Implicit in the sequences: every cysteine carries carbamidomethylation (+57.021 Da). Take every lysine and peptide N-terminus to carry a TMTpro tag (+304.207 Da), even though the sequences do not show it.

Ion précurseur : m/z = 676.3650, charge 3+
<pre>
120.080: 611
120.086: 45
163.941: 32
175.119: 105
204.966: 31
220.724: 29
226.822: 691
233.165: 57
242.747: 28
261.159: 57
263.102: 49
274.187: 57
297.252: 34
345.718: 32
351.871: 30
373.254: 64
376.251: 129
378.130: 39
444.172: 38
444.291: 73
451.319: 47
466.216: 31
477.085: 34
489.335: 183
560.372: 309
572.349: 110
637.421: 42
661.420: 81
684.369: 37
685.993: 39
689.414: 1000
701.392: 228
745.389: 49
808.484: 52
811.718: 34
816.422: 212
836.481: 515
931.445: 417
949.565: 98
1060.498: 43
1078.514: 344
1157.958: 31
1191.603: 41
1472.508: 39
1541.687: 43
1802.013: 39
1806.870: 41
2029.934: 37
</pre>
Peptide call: ALAEFLFDDEQAVVR
P(correct): 99%
Modifications: only the fixed ones; Formula: C86[13C]7H144N20[15N]2O28; Theoretical neutral mass: 2026.0696 Da; Precursor mass error: +1.8 ppm; Explained intensity: 77%; Bonds covered: 14 of 14; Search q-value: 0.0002; Protein: Chaperone protein ClpB (clpB, Q6MIV0); Observed mass: 2026.073 Da
Fragment ions: 120.080 [Imm-F], 175.119 [y1], 233.165 [internal-FL-CO], 261.159 [internal-FL], 263.102 [internal-FD], 274.187 [y2], 373.254 [y3], 376.251 [b1], 378.130 [internal-FDD], 444.172 [internal-DEQA], 444.291 [y4], 489.335 [b2], 560.372 [b3], 572.349 [y5], 661.420 [a4], 684.369 [y6-NH3], 689.414 [b4], 701.392 [y6], 808.484 [a5], 816.422 [y7], 836.481 [b5], 931.445 [y8], 949.565 [b6], 1060.498 [y9-H2O], 1078.514 [y9], 1191.603 [y10]

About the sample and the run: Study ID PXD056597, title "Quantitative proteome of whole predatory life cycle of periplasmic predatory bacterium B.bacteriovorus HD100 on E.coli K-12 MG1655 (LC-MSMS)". Derived from Bdellovibrio bacteriovorus HD100. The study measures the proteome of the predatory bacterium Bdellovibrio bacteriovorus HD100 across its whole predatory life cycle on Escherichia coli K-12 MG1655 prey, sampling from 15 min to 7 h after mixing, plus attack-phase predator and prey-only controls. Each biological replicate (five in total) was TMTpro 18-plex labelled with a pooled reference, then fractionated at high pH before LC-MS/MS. Recorded for this sample: strain: HD100 and K-12 MG1655; material: cell pellet; genotype: wild type; medium: Ca/HEPES buffer. Cleavage enzyme: trypsin. Source instrument: Orbitrap Fusion Lumos.